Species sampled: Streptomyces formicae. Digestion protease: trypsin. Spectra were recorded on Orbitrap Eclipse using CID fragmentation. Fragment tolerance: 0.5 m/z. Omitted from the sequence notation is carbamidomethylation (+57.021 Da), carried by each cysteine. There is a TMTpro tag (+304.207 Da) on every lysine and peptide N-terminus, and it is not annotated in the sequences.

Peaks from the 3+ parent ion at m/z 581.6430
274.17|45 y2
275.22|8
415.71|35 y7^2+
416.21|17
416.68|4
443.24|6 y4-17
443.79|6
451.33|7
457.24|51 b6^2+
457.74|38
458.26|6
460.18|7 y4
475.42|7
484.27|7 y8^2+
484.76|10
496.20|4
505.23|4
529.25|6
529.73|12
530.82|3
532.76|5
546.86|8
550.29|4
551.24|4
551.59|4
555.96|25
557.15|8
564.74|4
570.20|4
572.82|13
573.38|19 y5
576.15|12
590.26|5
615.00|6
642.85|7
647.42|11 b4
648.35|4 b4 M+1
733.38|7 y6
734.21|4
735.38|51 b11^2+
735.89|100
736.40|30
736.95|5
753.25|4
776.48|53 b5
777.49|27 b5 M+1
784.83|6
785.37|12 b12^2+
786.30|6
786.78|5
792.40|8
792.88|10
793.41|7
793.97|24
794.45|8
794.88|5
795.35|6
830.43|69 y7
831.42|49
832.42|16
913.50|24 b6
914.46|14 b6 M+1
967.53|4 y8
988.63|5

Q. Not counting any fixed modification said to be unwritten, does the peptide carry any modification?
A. No, none.

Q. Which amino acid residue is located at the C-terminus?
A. Arginine [R].

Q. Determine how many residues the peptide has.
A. Number of residues: 13.

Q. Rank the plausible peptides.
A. SLAAEHPCIGEVR
ID confidence: 99%
Also possible: none close